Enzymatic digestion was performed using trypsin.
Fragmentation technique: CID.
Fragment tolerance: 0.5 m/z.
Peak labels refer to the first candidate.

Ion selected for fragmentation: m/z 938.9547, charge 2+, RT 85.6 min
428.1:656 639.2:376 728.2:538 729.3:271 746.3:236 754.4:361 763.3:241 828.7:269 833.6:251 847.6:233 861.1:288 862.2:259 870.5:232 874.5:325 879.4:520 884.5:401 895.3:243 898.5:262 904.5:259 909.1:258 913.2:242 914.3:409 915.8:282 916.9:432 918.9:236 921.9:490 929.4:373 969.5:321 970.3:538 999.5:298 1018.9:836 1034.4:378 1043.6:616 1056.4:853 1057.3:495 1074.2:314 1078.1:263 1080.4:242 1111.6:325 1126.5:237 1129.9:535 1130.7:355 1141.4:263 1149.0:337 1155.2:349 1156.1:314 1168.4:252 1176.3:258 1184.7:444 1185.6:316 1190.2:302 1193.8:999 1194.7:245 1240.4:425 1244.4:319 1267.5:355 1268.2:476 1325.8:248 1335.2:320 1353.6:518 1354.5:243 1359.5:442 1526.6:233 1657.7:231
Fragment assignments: 639.2 = y5 | 1244.4 = y10 | 1359.5 = y11 +D
Likeliest peptide: LFAWDNFNMVTYDIK
Posterior probability: 90%
Modified residues: none; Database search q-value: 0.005; Precursor neutral mass: 1875.895 Da; Order not fixed by the main ion series: L1-W4, N6-V10, T11-K15